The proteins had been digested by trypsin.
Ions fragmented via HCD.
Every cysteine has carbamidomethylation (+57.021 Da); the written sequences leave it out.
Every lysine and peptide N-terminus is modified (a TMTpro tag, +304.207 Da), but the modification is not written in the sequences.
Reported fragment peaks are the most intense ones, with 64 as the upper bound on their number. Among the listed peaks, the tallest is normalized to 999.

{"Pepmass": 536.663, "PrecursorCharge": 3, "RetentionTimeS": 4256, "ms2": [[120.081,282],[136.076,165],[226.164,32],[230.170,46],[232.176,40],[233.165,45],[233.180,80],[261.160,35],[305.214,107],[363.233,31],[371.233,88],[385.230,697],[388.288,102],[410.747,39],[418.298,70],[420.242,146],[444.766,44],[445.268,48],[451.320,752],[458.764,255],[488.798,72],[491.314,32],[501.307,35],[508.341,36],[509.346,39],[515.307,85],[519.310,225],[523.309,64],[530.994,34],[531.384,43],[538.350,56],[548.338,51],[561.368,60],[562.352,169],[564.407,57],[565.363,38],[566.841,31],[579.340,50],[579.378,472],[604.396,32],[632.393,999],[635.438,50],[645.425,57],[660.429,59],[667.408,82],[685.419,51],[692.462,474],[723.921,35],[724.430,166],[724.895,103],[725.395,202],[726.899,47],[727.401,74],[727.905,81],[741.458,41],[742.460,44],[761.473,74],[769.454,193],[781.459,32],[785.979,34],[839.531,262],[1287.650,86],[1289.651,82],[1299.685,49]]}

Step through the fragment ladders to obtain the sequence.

The neutral mass of the precursor (m/z 536.663, 3+) is 1606.967 Da.

For the y series, read from the C-terminus and start from water plus a proton (19.018):
y1 451.320: +432.302 = K(+304.21)
y2 579.378: +128.058 = Q
y3 692.462: +113.084 = L/I
y4 839.531: +147.069 = F
Beyond the last y ion, up to the whole peptide (MH+): 768.44 = a stretch of undetermined residues

b series, read from the N-terminus, starting from a proton (1.007):
b1 420.242: +419.235 = D with the terminal +304.21
b2 519.310: +99.068 = V
b3 632.393: +113.083 = L/I
b4 769.454: +137.061 = H

Assigned peptide DVLHFLQK, theoretical mass 1606.969 Da. Note that the steps do not separate L from I.

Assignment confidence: 0.99
Annotation: 451.32 -> y1+ +K, 226.16 -> y1++, 579.38 -> y2+ +Q, 692.46 -> y3+ +L, 839.53 -> y4+ +F, 488.80 -> y5++ +H, 420.24 -> b1+ +D, 519.31 -> b2+ +V, 632.39 -> b3+ +L, 769.45 -> b4+ +H, 385.23 -> b4++, 458.76 -> b5++ +F, 515.31 -> b6++ +L, 579.34 -> b7++ +Q, 561.37 -> y2-H2O+, 562.35 -> y2-NH3+, 491.31 -> a2+, 604.40 -> a3+, 741.46 -> a4+, 530.99 -> precursor-NH3+++, 233.17 -> int. FL-CO, 261.16 -> int. FL, 120.08 -> imm. F, 305.21 -> intact tag